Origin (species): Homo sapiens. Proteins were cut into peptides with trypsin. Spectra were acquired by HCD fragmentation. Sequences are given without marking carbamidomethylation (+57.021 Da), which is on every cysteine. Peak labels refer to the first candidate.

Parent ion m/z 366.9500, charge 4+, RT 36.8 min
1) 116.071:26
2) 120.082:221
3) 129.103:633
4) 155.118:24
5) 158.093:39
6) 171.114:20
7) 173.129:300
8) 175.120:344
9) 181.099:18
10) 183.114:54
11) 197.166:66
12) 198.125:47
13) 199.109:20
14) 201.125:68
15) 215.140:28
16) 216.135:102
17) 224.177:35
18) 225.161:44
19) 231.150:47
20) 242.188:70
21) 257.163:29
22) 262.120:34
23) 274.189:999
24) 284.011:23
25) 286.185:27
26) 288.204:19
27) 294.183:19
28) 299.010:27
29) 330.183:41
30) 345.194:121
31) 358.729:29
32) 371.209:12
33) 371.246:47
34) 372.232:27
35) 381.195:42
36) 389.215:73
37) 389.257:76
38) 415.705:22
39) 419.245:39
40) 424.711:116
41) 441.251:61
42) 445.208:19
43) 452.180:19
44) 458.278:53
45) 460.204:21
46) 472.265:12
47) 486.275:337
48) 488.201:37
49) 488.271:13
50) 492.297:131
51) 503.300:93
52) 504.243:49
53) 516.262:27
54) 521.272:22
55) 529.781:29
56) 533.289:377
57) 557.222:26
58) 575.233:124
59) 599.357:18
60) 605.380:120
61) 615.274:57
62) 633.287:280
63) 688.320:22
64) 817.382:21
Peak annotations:
274.189 → y2
175.120 → y1
486.275 → b4-18
173.129 → internal-LS-28
633.287 → y5
120.082 → immonium F
424.711 → y7^2
216.135 → internal-SK
389.257 → b3
389.215 → y3
242.188 → b2
201.125 → internal-LS
615.274 → y5-18
183.114 → internal-LS-18
504.243 → y4
198.125 → internal-SK-18
371.246 → b3-18
225.161 → b2-17
381.195 → y6^2
158.093 → y1-17
488.201 → internal-KEDD
224.177 → b2-18
257.163 → y2-17
529.781 → b9-18^2
372.232 → b3-17
415.705 → y7-18^2
460.204 → internal-SKED
599.357 → b5-18
371.209 → y3-18
472.265 → b8-18^2
Sequences that fit:
* KLFN[Deamidated]LSKEDDVR (60%)
* KLFNLSKEDDVR picked at isotope +1 (40%)
Deamidation and a 13C precursor both add about 1 Da.
Source protein: Small ribosomal subunit protein eS6 (RPS6, P62753)